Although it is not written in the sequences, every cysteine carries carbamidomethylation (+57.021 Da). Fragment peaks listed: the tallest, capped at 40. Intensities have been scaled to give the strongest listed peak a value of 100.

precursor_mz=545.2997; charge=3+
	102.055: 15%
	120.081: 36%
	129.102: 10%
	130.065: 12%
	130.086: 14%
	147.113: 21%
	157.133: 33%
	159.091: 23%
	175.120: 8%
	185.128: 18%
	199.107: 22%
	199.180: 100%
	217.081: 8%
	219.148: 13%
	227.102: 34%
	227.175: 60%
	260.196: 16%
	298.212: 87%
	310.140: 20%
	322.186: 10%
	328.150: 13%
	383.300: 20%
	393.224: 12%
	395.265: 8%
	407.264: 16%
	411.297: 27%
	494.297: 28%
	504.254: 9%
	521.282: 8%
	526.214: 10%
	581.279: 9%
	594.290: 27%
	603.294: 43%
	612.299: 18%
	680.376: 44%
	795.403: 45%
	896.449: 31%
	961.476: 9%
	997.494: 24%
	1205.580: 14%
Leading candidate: IIAIPETTDWSFLK
Confidence in the match: very high
Monoisotopic mass: 1632.8763 Da
Precursor error: +0.6 ppm
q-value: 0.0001
Protein's organism: Marchantia polymorpha
Order not shown by the fragments: P5-E6
Peak identities:
- 102.055: immonium E
- 120.081: immonium F
- 129.102: y1-H2O
- 130.086: y1-NH3
- 147.113: y1
- 157.133: internal IA-CO
- 159.091: immonium W
- 185.128: internal IA
- 199.107: internal PE-CO
- 199.180: a2
- 217.081: internal TD
- 227.102: internal PE
- 227.175: b2
- 260.196: y2
- 298.212: b3
- 310.140: internal PET-H2O
- 328.150: internal PET
- 383.300: a4
- 395.265: internal IAIP
- 407.264: y3
- 411.297: b4
- 494.297: y4
- 603.294: y10-H2O 2+
- 612.299: y10 2+
- 680.376: y5
- 795.403: y6
- 896.449: y7
- 997.494: y8
- 1205.580: y10-H2O

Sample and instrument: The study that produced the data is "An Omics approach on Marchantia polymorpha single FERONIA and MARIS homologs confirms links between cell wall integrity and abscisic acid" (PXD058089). The analysed material came from Marchantia polymorpha. The sample: run type: fraction series; material: thallus with rhizoids; pooled conditions: Tak-1, Tak-2, Mpfer-1, Mpmri-1; extract: strong cation exchange fractionation; fraction: SCX fraction 7. Proteins were subjected to digestion with trypsin. The measurements used Q Exactive Plus as the mass spectrometer and HCD for fragmentation.